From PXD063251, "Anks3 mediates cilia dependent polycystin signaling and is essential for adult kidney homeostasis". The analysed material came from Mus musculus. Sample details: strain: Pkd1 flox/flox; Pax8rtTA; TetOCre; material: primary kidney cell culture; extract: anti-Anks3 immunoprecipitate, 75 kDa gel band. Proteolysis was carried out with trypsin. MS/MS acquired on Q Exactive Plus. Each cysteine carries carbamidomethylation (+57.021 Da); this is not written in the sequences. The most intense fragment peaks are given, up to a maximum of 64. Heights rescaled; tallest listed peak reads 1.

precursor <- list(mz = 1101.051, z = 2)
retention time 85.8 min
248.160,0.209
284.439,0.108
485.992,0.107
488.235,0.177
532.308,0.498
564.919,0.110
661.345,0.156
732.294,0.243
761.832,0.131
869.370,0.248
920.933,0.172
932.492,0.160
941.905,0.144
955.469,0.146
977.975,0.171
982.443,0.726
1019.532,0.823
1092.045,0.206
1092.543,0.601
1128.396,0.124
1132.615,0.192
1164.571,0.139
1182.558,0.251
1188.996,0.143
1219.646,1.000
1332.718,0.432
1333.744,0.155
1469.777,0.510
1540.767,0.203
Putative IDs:
1. TEKEEDHISISSLAEGNITK (99%)
PTMs: none; Theoretical neutral mass: 2200.0859 Da; Intensity explained: 84%; Protein: X-ray repair cross-complementing protein 5 (Xrcc5, P27641); Residues: 570-589; Organism: Mus musculus
Fragment annotation:
y2 248.16
b4 488.24
y5 532.31
y6 661.35
b6 732.29
b7 869.37
b17++ 920.93
y9 932.49
b8 982.44
y10 1019.53
precursor-H2O++ 1092.05
precursor-NH3++ 1092.54
y11 1132.62
b10-H2O 1164.57
b10 1182.56
y12 1219.65
y13 1332.72
y14 1469.78
b14 1540.77